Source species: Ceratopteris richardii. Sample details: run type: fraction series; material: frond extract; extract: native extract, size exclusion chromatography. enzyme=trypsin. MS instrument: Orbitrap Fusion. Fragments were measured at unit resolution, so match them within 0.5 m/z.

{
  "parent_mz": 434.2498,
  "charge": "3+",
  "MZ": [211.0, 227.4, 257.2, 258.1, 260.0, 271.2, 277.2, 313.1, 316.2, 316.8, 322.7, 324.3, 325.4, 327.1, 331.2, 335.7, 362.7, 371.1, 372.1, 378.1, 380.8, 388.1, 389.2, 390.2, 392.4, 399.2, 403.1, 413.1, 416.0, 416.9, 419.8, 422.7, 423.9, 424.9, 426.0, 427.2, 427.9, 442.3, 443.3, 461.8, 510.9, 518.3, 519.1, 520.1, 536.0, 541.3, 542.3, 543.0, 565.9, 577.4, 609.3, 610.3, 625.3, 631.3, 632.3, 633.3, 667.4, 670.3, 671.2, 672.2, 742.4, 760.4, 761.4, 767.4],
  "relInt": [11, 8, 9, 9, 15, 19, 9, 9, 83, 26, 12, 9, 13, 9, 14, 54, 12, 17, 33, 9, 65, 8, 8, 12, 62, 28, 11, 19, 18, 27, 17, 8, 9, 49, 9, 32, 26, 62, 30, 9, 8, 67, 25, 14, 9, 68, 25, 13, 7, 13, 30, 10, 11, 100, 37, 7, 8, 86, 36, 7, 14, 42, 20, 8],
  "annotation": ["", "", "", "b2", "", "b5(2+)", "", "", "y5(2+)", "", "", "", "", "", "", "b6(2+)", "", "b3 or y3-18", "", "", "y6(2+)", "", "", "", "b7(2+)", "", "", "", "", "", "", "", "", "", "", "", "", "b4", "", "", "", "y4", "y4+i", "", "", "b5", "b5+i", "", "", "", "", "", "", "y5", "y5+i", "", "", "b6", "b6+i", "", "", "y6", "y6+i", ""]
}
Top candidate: KELAVEIEELK, secure, 99%
Calculated mass: 1299.7286 Da; Bond coverage: 5 of 10; Species: Ceratopteris richardii; Precursor neutral mass: 1299.728 Da; Order taken from the database: K1-E2, L3-A4, E8-K11